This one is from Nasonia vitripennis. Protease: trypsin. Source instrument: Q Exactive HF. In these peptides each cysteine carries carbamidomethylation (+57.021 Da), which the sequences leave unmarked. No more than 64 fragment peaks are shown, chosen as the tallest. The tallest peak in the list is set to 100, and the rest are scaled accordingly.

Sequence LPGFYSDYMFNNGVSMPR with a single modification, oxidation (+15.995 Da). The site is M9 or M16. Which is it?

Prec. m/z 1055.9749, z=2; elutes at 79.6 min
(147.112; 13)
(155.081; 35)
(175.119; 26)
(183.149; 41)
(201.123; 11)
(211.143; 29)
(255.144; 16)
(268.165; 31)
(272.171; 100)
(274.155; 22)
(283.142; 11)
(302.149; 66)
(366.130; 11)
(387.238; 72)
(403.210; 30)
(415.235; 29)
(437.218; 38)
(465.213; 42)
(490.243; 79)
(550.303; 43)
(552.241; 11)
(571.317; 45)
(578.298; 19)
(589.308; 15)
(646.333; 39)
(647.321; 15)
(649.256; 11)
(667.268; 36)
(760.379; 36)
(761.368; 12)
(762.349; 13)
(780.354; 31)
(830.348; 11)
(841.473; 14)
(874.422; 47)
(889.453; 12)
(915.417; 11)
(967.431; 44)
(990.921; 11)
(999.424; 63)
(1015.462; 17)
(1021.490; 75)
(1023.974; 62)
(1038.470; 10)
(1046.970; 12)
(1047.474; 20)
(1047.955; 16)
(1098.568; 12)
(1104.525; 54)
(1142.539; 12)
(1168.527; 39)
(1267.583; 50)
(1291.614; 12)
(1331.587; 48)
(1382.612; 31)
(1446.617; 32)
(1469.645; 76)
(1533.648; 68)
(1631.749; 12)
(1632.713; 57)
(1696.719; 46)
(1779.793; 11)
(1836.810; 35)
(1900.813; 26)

A fit to y4 at 490.243, y8 at 874.422 and y9 at 1021.490 is obtained with M9 and not with M16. The residue carrying it is M9: LPGFYSDYM(+15.99)FNNGVSMPR.

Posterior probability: 0.99
Assignments: 175.12 (y1) | 272.17 (y2) | 403.21 (y3) | 490.24 (y4) | 589.31 (y5) | 646.33 (y6) | 760.38 (y7) | 874.42 (y8) | 1021.49 (y9) | 1168.53 (y10) | 1331.59 (y11) | 1446.62 (y12) | 1533.65 (y13) | 1696.72 (y14) | 1900.81 (y16) | 999.42 (y17(2+)) | 211.14 (b2) | 268.17 (b3) | 415.24 (b4) | 578.30 (b5) | 780.35 (b7) | 255.14 (y2-NH3) | 1104.53 (y10-CH4SO) | 1267.58 (y11-CH4SO) | 1382.61 (y12-CH4SO) | 1469.65 (y13-CH4SO) | 1632.71 (y14-CH4SO) | 1836.81 (y16-CH4SO) | 967.43 (y17-CH4SO(2+)) | 990.92 (y17-NH3(2+)) | 647.32 (b6-H2O) | 762.35 (b7-H2O) | 183.15 (a2) | 387.24 (a4) | 550.30 (a5) | 1023.97 (p-CH4SO(2+)) | 1046.97 (p-H2O(2+)) | 1047.47 (p-NH3(2+)) | 155.08 (internal PG) | 302.15 (internal PGF) | 366.13 (internal YSD) | 465.21 (internal PGFY) | 552.24 (internal PGFYS) | 667.27 (internal PGFYSD)